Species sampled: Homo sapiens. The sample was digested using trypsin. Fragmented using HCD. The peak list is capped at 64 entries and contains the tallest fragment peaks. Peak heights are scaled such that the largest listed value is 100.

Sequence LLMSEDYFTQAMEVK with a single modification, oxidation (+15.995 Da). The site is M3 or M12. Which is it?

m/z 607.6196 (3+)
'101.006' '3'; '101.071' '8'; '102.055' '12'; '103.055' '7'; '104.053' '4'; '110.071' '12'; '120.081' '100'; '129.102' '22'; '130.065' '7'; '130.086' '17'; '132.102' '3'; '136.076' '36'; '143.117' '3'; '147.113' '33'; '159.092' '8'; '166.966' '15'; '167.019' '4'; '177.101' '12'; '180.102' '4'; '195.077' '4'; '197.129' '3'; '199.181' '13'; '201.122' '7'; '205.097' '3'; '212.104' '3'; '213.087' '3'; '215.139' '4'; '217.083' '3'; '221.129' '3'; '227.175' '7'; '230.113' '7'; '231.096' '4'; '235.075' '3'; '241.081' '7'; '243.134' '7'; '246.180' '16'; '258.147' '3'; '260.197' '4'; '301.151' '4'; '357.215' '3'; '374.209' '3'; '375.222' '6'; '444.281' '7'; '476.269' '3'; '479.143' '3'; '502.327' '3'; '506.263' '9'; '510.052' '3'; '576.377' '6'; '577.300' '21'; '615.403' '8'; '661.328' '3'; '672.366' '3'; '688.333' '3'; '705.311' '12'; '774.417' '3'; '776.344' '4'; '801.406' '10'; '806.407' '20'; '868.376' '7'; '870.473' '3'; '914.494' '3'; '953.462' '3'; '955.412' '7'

Modified at M3: LLM[Oxidation]SEDYFTQAMEVK. y5 at 577.300, b6 at 705.311 and y7 at 806.407: consistent with M3, not with M12.

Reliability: confident
Ion assignments: 147.113 (y1); 246.180 (y2); 375.222 (y3); 506.263 (y4); 577.300 (y5); 806.407 (y7); 227.175 (b2); 374.209 (b3); 705.311 (b6); 868.376 (b7); 129.102 (y1-H2O); 130.086 (y1-NH3); 357.215 (y3-H2O); 688.333 (y6-NH3); 199.181 (a2); 212.104 (internal TQ-H2O); 217.083 (internal SE); 230.113 (internal TQ); 235.075 (internal M[Oxidation]S); 301.151 (internal TQA); 479.143 (internal M[Oxidation]SED); 101.071 (imm. Q); 102.055 (imm. E); 104.053 (imm. M); 120.081 (imm. F); 136.076 (imm. Y)